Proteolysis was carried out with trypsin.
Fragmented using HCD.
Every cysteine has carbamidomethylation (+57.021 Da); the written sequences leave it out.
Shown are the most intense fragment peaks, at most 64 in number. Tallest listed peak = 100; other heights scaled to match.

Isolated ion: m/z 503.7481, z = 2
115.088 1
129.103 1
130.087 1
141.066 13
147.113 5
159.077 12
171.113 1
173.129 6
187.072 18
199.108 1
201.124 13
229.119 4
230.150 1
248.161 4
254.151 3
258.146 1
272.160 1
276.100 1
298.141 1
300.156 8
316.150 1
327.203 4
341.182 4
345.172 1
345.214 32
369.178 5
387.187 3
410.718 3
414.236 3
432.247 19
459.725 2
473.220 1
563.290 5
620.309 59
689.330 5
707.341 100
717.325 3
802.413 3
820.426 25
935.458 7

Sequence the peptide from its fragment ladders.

Precursor m/z = 503.7481, charge = 2+, neutral mass = 1005.482 Da.

y-ion series, C-terminus onward, starting at 19.018 (water plus a proton):
y1 147.113: +128.095 = K
y2 248.161: +101.048 = T
y3 345.214: +97.053 = P
y4 432.247: +87.033 = S
y5 563.290: +131.043 = M
y6 620.309: +57.019 = G
y7 707.341: +87.032 = S
y8 820.426: +113.085 = L/I
y9 935.458: +115.032 = D
MH+ minus the last y ion: 71.03 = A

b fragments, read from the N-terminus, starting with one proton (1.007):
b(n) 187.072: +186.065 = a gap consistent with W, or A + D, or E + G
b(n) 300.156: +113.084 = L/I
b(n) 387.187: +87.031 = S

The spectrum is assigned to ADLSGMSPTK, calculated mass 1005.480 Da. The steps do not tell L from I, so the letters chosen there are not shown by the ladders.

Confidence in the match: 0.99
Labelled peaks: y1-H2O = 129.103, y1-NH3 = 130.087, y1 = 147.113, a2 = 159.077, internal PT-CO = 171.113, internal LS-CO = 173.129, b2 = 187.072, internal PT = 199.108, internal LS = 201.124, internal DL = 229.119, y2-H2O = 230.150, y2 = 248.161, internal LSG = 258.146, a3 = 272.160, internal SGM = 276.100, internal DLS-H2O = 298.141, b3 = 300.156, internal DLS = 316.150, y3-H2O = 327.203, y7-H2O++ = 345.172, y3 = 345.214, b4-H2O = 369.178, b4 = 387.187, y8++ = 410.718, y4-H2O = 414.236, y4 = 432.247, y5 = 563.290, y6 = 620.309, y7-H2O = 689.330, y7 = 707.341, y8-H2O = 802.413, y8 = 820.426, y9 = 935.458